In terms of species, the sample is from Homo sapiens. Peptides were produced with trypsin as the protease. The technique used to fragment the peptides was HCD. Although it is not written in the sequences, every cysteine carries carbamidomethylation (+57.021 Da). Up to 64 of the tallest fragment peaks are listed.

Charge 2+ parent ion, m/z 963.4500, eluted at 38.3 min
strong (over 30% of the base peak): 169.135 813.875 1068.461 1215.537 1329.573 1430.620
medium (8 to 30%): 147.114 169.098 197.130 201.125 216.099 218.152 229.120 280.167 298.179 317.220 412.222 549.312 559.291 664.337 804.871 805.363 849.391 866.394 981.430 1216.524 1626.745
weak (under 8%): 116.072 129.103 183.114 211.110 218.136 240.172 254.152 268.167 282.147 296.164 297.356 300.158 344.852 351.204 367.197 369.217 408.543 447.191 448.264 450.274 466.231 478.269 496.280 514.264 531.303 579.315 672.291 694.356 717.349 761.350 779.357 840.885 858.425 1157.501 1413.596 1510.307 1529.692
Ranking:
#1 EVAPVTNFSDSDDTMVAK | almost certain
PTMs: none
Elemental formula: C81H128N20O32S
Calculated monoisotopic mass: 1924.8724 Da
Bond coverage: 16 of 17
Protein: G patch domain-containing protein 2-like (GPATCH2L, Q9NWQ4)
Protein positions: 78-95
Taxon: Homo sapiens
Observed mass: 1924.885 Da
Residues the ladder does not order: E1-V2
Ion assignments: 129.103 = y1-H2O, 147.114 = y1, 169.098 = int. AP, 169.135 = int. PV-CO, 197.130 = int. PV, 201.125 = a2, 211.110 = b2-H2O, 216.099 = int. TN, 218.152 = y2, 229.120 = b2, 268.167 = int. VAP, 280.167 = int. PVT-H2O, 282.147 = b3-H2O, 298.179 = int. PVT, 300.158 = b3, 317.220 = y3, 369.217 = int. APVT, 412.222 = int. PVTN, 447.191 = int. DTMV, 448.264 = y4, 478.269 = b5-H2O, 496.280 = b5, 531.303 = y5-H2O, 549.312 = y5, 559.291 = int. PVTNF, 579.315 = b6-H2O, 664.337 = y6, 761.350 = y7-H2O, 779.357 = y7, 804.871 = y15-H2O^2, 805.363 = y15-NH3^2, 813.875 = y15^2, 840.885 = y16-NH3^2, 849.391 = y16^2, 866.394 = y8, 981.430 = y9, 1068.461 = y10, 1215.537 = y11, 1329.573 = y12, 1413.596 = y13-NH3, 1430.620 = y13, 1529.692 = y14, 1626.745 = y15